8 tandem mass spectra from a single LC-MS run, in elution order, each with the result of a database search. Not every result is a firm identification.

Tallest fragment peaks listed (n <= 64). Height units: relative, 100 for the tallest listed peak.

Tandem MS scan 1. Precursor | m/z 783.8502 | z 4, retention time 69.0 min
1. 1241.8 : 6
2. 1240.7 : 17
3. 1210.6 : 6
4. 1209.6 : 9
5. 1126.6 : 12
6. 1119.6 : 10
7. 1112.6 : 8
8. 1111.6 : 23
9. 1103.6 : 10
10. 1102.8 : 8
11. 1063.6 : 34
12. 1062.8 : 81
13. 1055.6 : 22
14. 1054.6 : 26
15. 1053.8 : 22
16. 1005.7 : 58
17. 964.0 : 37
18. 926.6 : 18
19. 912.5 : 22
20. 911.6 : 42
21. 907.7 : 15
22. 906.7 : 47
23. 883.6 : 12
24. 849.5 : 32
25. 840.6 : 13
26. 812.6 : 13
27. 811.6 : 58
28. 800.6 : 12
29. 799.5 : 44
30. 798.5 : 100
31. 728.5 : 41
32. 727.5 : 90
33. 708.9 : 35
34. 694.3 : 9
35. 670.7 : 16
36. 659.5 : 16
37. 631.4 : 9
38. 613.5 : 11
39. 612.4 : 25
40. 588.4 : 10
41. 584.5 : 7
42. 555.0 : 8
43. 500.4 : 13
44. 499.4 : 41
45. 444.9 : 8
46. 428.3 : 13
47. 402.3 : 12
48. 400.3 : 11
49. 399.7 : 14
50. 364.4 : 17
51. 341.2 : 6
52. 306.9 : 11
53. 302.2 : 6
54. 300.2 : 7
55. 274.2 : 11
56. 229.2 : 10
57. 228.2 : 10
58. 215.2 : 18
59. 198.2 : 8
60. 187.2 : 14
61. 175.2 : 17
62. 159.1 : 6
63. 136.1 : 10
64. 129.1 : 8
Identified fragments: no ion series assigned
Potential peptides: no reliable match

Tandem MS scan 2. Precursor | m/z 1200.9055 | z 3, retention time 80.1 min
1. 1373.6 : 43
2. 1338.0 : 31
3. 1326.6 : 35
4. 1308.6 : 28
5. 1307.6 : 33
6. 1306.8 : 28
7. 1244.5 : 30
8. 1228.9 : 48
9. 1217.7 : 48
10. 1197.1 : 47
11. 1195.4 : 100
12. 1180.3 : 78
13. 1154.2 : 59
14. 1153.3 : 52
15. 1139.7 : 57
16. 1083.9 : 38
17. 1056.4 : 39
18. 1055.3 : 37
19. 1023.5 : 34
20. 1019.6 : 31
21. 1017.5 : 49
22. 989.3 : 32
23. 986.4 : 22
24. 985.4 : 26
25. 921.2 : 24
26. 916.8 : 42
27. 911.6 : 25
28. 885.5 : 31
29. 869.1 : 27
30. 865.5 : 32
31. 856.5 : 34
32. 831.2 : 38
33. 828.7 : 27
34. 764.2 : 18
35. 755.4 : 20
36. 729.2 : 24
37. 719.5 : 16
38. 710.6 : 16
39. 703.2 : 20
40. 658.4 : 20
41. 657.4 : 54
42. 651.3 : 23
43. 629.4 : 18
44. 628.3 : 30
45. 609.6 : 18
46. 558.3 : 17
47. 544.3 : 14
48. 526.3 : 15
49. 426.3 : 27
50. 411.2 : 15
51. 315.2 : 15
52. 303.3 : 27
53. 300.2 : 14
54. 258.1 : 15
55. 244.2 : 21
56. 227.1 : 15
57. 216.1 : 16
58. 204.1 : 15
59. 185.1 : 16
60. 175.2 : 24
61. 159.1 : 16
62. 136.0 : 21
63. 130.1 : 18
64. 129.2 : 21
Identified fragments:
  159.1 imm. W
  175.2 y1
  300.2 b4
  303.3 y2
  411.2 b5-H2O
  558.3 b6
  609.6 y11(2+)
  657.4 y5
  658.4 y5+i
  764.2 b15(2+)
  828.7 b16(2+)
  831.2 y15(2+)
  856.5 b9
  985.4 b10
  1017.5 y9
  1217.7 y11
  1244.5 y23(2+)
  1373.6 y25(2+)
Potential peptides:
- GQGGEEKAVEEGELLQ(deam)DAVGEAWSLGSSEPKEQR [40%]
- GQGGEEKAVEEGELLQDAVGEAWSLGSSEPKEQR with an M+1 precursor [10%]
- none of these [50%]
A deamidated peptide is hard to tell from a heavier isotope of the unmodified one.

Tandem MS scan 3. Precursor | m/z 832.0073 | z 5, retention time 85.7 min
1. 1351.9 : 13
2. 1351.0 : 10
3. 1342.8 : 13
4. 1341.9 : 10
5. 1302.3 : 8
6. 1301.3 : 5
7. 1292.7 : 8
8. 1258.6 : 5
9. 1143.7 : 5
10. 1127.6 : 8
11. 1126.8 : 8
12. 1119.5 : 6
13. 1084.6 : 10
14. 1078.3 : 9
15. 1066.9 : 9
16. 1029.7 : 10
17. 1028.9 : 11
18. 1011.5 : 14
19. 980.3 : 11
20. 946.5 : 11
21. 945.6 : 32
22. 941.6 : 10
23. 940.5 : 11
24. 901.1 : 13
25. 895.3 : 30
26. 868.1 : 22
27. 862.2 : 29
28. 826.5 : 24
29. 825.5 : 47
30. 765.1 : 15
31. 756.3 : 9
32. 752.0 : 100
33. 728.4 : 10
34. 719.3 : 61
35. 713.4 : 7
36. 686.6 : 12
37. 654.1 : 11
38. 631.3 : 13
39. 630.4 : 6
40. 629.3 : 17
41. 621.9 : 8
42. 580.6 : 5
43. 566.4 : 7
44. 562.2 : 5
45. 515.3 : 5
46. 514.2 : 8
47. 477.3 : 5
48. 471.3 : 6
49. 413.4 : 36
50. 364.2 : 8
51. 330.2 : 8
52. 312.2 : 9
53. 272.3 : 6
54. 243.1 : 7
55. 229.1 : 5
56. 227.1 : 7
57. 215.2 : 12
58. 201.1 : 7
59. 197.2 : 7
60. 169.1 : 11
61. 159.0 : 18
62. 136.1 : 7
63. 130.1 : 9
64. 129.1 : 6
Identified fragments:
  136.1 imm. Y
  159.0 imm. W
  227.1 b2
  272.3 y2
  312.2 a3
  413.4 y7(2+)
  477.3 b4
  514.2 y4
  629.3 y5
  630.4 y5+i
  719.3 b6
  728.4 y6
  825.5 y7
  826.5 y7+i
  868.1 b21(3+)
  901.1 b22(3+)
  940.5 y8
  1126.8 y9
  1301.3 b21(2+)
  1341.9 b22-H2O(2+)
  1351.0 b22(2+)
Potential peptides:
- LLLHLEELQMEHDIRHYDLDSVPMTWDPVDQNPR with an M+1 precursor [90%]

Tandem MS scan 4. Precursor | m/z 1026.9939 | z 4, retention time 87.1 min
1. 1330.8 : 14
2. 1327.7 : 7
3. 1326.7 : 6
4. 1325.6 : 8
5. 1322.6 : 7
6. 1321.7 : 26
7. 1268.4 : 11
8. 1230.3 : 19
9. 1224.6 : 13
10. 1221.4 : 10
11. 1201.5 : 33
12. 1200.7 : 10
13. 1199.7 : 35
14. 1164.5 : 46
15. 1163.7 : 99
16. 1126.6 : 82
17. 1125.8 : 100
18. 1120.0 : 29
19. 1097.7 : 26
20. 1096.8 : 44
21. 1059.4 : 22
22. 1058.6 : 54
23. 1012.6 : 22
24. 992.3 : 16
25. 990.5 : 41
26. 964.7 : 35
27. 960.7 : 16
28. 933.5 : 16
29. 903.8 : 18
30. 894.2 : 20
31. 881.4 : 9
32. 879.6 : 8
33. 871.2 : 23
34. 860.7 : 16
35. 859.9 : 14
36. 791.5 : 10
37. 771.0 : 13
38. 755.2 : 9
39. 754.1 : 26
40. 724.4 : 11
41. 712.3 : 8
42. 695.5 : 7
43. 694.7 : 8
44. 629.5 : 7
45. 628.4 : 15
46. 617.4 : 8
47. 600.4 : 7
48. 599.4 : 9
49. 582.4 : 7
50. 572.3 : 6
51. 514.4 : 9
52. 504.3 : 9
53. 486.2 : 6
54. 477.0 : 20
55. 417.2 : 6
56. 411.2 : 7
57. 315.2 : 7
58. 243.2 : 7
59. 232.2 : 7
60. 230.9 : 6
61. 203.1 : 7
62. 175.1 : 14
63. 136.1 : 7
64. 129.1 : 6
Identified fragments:
  136.1 imm. Y
  175.1 y1 or b2
  230.9 y3(2+)
  417.2 b4
  477.0 y7(2+)
  486.2 b5-H2O
  504.3 b5
  599.4 b6-H2O
  617.4 b6
  712.3 b7-H2O
  754.1 y13(2+)
  859.9 y15(2+)
  881.4 y24(3+)
  903.8 y16(2+)
  933.5 y26(3+)
  990.5 y28(3+)
  1058.6 y30(3+)
  1096.8 y31(3+)
  1125.8 y32(3+)
  1163.7 y21(2+)
  1221.4 y22(2+)
  1230.3 y35(3+)
Potential peptides:
- SSQNSLLSDGFGNGVAEDHNGVLSPDLGLGVDTLYDRER with an M+1 precursor [45%]
- SSQNSLLSDGFGNGVAEDHN(deam)GVLSPDLGLGVDTLYDRER [25%]
- SSQNSLLSDGFGN(deam)GVAEDHNGVLSPDLGLGVDTLYDRER [10%]
- none of these [20%]

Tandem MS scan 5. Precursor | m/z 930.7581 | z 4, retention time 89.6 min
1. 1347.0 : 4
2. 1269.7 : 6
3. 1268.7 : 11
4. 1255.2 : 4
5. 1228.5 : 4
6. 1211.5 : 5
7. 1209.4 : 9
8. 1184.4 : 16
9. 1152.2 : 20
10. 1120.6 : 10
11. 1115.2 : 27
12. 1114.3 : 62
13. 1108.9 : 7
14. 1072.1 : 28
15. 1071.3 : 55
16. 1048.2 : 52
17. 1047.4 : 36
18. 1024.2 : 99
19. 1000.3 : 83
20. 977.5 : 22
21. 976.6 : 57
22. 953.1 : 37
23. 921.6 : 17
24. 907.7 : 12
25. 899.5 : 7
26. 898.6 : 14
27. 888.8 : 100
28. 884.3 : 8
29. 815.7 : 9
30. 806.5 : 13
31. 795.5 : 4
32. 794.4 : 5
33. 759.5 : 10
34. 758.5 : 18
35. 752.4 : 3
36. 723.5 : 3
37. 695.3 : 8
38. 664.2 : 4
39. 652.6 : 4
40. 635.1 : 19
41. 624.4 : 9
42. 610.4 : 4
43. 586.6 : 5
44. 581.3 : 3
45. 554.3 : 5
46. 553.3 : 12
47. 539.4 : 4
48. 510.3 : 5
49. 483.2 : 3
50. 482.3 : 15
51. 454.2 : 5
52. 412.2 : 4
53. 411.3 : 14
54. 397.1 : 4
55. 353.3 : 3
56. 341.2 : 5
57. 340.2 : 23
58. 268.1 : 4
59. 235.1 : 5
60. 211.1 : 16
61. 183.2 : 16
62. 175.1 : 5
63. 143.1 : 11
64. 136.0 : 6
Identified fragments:
  136.0 imm. Y
  143.1 a2
  175.1 y1
  268.1 b3
  482.3 a5
  510.3 b5
  553.3 a6
  581.3 b6
  586.6 y9(2+)
  624.4 a7
  635.1 y10(2+)
  695.3 a8
  723.5 b8
  758.5 y6
  759.5 y6+i
  794.4 b9
  806.5 y20(3+) or y13-H2O(2+)
  815.7 y13(2+)
  898.6 y22(3+) or y15-H2O(2+)
  907.7 y15(2+)
  921.6 y7
  976.6 y24(3+)
  1047.4 y27(3+)
  1071.3 y28(3+)
  1114.3 y29(3+)
  1184.4 y31(3+)
  1268.7 y10
  1269.7 y10+i
  1347.0 y22(2+)
Potential peptides:
- GIPLEAAAAAYYLPR(me2)HLAPSPTYPHLYPPYLIR [75%]
- none of these [25%]

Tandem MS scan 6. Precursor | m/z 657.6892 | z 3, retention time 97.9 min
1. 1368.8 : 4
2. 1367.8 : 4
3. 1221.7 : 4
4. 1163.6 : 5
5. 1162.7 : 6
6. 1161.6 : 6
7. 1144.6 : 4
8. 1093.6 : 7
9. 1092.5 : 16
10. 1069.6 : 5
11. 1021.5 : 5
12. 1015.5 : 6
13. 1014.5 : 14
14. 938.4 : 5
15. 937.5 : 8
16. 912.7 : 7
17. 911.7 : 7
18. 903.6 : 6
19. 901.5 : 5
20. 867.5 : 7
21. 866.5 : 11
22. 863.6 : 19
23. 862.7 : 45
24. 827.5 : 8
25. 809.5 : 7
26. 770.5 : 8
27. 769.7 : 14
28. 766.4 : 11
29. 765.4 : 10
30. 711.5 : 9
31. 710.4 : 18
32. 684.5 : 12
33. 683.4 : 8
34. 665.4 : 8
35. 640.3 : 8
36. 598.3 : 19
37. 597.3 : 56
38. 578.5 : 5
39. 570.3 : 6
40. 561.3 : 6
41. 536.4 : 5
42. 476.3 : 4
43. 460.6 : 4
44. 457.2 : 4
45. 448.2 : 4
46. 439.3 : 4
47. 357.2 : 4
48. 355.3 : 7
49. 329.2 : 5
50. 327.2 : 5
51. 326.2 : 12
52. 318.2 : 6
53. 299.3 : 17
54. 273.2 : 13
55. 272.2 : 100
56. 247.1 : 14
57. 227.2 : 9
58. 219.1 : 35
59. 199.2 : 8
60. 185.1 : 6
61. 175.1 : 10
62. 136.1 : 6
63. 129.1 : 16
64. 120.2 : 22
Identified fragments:
  120.2 imm. F
  175.1 y1
  199.2 a2
  227.2 b2
  272.2 y2
  299.3 y5(2+)
  355.3 b3
  439.3 b4-NH3
  536.4 y9(2+)
  570.3 b5
  597.3 y5
  598.3 y5+i
  665.4 b6-H2O
  683.4 b6
  710.4 y6
  711.5 y6+i
  766.4 b7-H2O
  809.5 y7
  1014.5 b9
  1015.5 b9+i
  1144.6 b10-NH3
  1161.6 b10
  1162.7 b10+i
Potential peptides:
- ILQTNITDDFVIPLDPR with an M+1 precursor [85%]
- none of these [15%]

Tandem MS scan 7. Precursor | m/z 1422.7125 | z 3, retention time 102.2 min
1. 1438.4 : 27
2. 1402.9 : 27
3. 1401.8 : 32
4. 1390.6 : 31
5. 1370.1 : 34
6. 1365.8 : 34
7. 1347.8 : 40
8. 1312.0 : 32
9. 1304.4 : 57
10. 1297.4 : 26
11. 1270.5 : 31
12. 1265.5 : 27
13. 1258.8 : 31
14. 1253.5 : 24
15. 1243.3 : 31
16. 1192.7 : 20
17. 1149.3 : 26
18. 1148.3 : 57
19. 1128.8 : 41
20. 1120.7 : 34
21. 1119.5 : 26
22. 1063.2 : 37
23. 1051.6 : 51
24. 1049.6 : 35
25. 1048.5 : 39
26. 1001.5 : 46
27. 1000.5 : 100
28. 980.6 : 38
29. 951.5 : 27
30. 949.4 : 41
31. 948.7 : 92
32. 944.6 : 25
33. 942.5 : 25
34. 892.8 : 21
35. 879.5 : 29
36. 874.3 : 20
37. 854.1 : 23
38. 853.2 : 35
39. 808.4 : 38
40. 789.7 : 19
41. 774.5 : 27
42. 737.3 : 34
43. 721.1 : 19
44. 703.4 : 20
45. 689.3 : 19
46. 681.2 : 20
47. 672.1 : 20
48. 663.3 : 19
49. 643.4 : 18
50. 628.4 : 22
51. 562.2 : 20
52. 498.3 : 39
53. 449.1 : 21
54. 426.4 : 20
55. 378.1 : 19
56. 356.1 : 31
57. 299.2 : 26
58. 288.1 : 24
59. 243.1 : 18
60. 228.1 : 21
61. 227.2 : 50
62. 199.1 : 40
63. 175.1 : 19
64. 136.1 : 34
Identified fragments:
  175.1 y1
  199.1 a2
  227.2 b2
  356.1 b3
  628.4 y6-H2O
  643.4 b6
  703.4 y7
  774.5 y8
  1000.5 y10
  1001.5 y10+i
  1128.8 y11
  1148.3 y22(2+)
  1304.4 y37(3+)
  1347.8 b25(2+)
  1401.8 y26(2+)
Potential peptides:
- LLEPCSPIPILTDAHELQPQAEGIQEAGWQPEAGTEALGR with an M+1 precursor [90%]

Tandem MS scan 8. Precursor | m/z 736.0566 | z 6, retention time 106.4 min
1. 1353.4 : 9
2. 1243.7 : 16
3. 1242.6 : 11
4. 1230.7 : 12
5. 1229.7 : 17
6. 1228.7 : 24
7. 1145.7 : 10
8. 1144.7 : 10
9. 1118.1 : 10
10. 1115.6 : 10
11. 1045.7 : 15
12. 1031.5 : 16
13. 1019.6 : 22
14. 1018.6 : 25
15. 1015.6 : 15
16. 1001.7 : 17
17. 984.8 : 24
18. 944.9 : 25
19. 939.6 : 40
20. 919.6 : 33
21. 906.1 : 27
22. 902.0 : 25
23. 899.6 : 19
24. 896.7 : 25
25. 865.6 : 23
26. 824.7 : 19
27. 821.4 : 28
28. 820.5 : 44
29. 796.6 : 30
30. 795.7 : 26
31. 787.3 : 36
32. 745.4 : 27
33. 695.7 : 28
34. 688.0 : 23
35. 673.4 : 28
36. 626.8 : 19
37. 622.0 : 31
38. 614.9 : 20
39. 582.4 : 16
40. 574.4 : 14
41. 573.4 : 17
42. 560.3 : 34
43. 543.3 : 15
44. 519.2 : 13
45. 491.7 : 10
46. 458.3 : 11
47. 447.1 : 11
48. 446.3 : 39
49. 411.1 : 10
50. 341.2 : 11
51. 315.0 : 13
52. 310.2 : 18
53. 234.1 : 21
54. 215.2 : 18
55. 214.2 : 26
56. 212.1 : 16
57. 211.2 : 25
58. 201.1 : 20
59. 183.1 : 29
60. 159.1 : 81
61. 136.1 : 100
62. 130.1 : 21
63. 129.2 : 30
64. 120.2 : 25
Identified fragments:
  120.2 imm. F
  129.2 y1-H2O
  136.1 imm. Y
  159.1 imm. W
  214.2 a2
  234.1 y2
  446.3 y4
  447.1 y4+i
  543.3 y5-NH3
  560.3 y5
  614.9 y11(2+)
  673.4 y6
  745.4 b13(2+)
  820.5 y7
  821.4 y7+i
  919.6 y8
  1018.6 y9
  1031.5 b9-H2O
  1045.7 y27(3+)
  1144.7 b10-H2O or y30(3+)
  1228.7 y11
  1229.7 y11+i
Potential peptides:
- QIIDQDKHALLDVTPNAVDRLNYAQWYPIVVFLNPDSK with an M+2 precursor [75%]
- QIIDQDKHALLDVTPN(deam)AVDRLNYAQWYPIVVFLNPDSK with an M+1 precursor [10%]
- none of these [15%]
A deamidated peptide is hard to tell from a heavier isotope of the unmodified one.

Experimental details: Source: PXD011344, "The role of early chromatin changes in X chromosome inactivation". The sample is from Mus musculus. Sample details: strain: TX1072 female embryonic stem cell line or derived clone; material: embryonic stem cell nuclear extract; extract: anti-FLAG immunoprecipitation, on-bead digest. The proteins had been digested by trypsin. Spectra from Orbitrap Fusion, fragmentation method HCD. Low-resolution MS/MS; allow 0.5 m/z on fragment masses.